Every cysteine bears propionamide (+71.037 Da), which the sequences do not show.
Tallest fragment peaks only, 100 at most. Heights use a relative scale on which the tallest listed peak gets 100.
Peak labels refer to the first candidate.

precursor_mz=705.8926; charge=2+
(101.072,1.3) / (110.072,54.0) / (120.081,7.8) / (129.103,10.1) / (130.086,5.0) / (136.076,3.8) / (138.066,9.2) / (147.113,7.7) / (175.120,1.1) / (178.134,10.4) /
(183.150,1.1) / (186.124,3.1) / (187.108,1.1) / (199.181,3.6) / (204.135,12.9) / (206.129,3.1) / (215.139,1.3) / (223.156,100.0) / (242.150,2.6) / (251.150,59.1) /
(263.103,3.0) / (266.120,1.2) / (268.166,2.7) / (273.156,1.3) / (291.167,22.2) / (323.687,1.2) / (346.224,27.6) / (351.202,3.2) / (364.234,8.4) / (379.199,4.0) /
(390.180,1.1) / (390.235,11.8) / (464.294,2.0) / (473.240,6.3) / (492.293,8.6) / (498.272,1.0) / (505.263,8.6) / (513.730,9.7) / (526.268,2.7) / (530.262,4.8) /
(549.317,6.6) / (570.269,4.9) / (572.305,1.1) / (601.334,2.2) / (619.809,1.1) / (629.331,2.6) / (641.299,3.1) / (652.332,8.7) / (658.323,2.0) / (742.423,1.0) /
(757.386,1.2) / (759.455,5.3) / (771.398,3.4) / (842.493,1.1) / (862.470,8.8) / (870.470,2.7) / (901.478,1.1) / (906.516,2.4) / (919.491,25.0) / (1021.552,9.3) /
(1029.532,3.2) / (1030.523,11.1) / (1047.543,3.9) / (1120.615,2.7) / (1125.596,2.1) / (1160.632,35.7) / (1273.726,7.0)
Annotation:
147.113,y1 +K
204.135,y2 +G
291.167,y3 +S
390.235,y4 +V
505.263,y5 +D
652.332,y6 +F
862.470,y8 +PL
919.491,y9 +G
1047.543,y10 +Q
1160.632,y11 +L
1273.726,y12 +I
251.150,b2 +HI
364.234,b3 +L
492.293,b4 +Q
549.317,b5 +G
323.687,b6++ +P
759.455,b7 +L
906.516,b8 +F
1021.552,b9 +D
1120.615,b10 +V
129.103,y1-H2O
130.086,y1-NH3
186.124,y2-H2O
187.108,y2-NH3
273.156,y3-H2O
901.478,y9-H2O
1029.532,y10-H2O
1030.523,y10-NH3
572.305,y11-NH3++
346.224,b3-H2O
742.423,b7-NH3
223.156,a2
242.150,internal LQ
263.103,internal FD
268.166,internal GPL
473.240,internal PLFD
101.072,immonium Q
110.072,immonium H
120.081,immonium F
Peptide matches:
1. HILQGPLFDVSGK: 99%
Molecular formula: C65H103N17O18; Precursor error: +2.8 ppm; Explained intensity: 85%; Bonds covered: 12 of 12; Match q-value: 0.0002; Order not shown by the fragments: none

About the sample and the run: The sample was digested using trypsin. Spectrometer: Q Exactive.